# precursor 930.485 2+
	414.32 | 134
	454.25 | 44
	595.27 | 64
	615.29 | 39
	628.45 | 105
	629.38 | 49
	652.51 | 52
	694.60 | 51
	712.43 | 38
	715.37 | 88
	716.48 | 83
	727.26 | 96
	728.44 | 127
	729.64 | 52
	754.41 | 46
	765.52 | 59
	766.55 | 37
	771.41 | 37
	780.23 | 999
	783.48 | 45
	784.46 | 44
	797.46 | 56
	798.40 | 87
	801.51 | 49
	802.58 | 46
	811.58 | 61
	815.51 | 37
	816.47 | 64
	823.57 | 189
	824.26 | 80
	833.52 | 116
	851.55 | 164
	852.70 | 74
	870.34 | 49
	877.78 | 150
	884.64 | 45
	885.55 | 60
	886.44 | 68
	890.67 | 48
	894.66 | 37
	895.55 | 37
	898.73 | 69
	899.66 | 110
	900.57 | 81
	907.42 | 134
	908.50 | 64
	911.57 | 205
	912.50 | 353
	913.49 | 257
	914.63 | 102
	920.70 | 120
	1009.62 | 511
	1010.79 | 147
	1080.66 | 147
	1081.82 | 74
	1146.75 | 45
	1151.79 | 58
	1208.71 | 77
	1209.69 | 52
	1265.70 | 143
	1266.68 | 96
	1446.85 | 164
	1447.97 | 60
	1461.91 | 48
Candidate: LTSPPVGGAAPTGPQDPAAR - 0.99
Intensity explained: 59%; Bond coverage: 11 of 19; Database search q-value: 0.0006; Protein's organism: Myxococcus xanthus; Neutral mass: 1858.955 Da; Specificity: one end was not made by the enzyme; Order not shown by the fragments: L1-S3, P5-V6, P14-D16, P17-R20
Fragment ions:
414.32 → y(4)+
754.41 → y(7)+
811.58 → y(8)+
912.50 → y(9)+
1009.62 → y(10)+
1080.66 → y(11)+
1151.79 → y(12)+
1208.71 → y(13)+
1265.70 → y(14)+
1461.91 → y(16)+
780.23 → y(17)++
595.27 → b(6)+
652.51 → b(7)+
851.55 → b(10)+
1446.85 → b(16)+
833.52 → b(10)-H2O+
823.57 → y(18)++ or a(10)+
852.70 → b(10)+ 13C
913.49 → y(9)+ 13C
1010.79 → y(10)+ 13C
1081.82 → y(11)+ 13C
1209.69 → y(13)+ 13C
1266.68 → y(14)+ 13C
1447.97 → b(16)+ 13C

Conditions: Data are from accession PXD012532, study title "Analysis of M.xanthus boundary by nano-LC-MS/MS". Organism(s): Myxococcus xanthus DK 1622. Recorded for this sample: strain: DK1622; material: colony cells from interaction zone; medium: CTT agar (1.5%); pairing: wild type with wild type (non-boundary); genotype: wild type. Protease for the digest: trypsin. Instrument and fragmentation method: LTQ Orbitrap Velos, CID. Fragment masses are of low resolution, good to about 0.5 m/z.